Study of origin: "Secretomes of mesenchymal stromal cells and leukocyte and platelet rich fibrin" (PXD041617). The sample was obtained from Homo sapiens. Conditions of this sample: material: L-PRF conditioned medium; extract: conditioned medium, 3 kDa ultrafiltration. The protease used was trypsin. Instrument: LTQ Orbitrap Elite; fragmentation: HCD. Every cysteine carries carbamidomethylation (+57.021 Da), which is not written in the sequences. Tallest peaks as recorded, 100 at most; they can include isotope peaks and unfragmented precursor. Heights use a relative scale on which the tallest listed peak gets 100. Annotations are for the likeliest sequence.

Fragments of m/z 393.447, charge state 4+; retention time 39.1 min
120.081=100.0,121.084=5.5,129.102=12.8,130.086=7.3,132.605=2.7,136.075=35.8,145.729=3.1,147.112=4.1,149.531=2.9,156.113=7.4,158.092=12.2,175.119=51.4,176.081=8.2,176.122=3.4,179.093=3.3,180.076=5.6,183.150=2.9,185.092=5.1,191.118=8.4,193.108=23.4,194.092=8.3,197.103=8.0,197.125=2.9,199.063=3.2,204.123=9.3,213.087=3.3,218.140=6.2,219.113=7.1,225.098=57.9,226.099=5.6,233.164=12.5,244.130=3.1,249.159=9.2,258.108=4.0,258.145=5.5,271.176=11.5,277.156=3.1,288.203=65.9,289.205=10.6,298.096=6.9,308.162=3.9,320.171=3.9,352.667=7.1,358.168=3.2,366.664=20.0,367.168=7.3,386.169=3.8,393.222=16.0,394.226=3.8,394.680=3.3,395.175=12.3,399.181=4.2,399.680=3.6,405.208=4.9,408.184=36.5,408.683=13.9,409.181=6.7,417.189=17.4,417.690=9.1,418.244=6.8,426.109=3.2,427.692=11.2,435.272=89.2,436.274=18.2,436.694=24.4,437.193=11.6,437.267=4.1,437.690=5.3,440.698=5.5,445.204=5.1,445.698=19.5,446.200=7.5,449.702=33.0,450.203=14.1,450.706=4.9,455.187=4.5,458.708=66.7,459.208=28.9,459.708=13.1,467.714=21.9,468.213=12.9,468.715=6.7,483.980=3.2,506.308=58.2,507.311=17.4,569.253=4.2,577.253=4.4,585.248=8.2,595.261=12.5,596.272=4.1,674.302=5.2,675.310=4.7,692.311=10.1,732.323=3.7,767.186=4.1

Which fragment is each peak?
175.119: y1
288.203: y2
435.272: y3
218.140: y3++
506.308: y4
225.098: b2
595.261: b5
732.323: b6
366.664: b6++
417.189: b7++
467.714: b8++
158.092: y1-NH3
271.176: y2-NH3
418.244: y3-NH3
577.253: b5-H2O
408.184: b7-H2O++
458.708: b8-H2O++
197.103: a2
185.092: int. SP
191.118: int. AF-CO
219.113: int. AF
298.096: int. CH
120.081: Imm-F
121.084: Imm-F iso1
176.122: y1 iso1
226.099: b2 iso1
289.205: y2 iso1
367.168: b6++ iso1
408.683: b7-H2O++ iso1
409.181: b7-H2O++ iso2
417.690: b7++ iso1
436.274: y3 iso1
459.208: b8-H2O++ iso1
459.708: b8-H2O++ iso2
468.213: b8++ iso1
468.715: b8++ iso2
507.311: y4 iso1

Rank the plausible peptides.
HSPICHTTMAFLR (0.99)

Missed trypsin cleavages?
No.

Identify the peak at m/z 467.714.
Assignment for m/z 467.714: b8++, i.e. the first 8 residues (HSPICHTT), charge 2+.

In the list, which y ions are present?
y1, y2, y3 and y4.

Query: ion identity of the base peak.
mz=120.081; ion=Imm-F; description=the immonium ion of phenylalanine